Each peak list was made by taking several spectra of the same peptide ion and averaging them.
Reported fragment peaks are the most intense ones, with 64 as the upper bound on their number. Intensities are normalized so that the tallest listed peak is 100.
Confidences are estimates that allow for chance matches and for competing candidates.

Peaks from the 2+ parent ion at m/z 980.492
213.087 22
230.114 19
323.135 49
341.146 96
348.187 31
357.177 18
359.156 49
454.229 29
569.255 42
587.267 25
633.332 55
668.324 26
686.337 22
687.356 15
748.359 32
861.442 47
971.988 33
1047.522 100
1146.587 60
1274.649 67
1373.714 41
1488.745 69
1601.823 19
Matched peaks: 213.087 (b2-H2O) | 230.114 (internal-TQ) | 341.146 (b3-H2O) | 348.187 (y4) | 357.177 (internal-QID) | 359.156 (b3) | 454.229 (b4-H2O) | 569.255 (b5-H2O) | 587.267 (b5) | 633.332 (y6) | 668.324 (b6-H2O) | 686.337 (b6) | 687.356 (y12++) | 748.359 (y7) | 861.442 (y8) | 1047.522 (y9) | 1146.587 (y10) | 1274.649 (y11) | 1373.714 (y12) | 1488.745 (y13) | 1601.823 (y14)
Assignment: ETQIDVQVWLDREGGSK
Reliability: secure
Theoretical neutral mass: 1958.9698 Da; Intensity explained: 92%

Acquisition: The material is from Escherichia coli. Peptides were fragmented with HCD.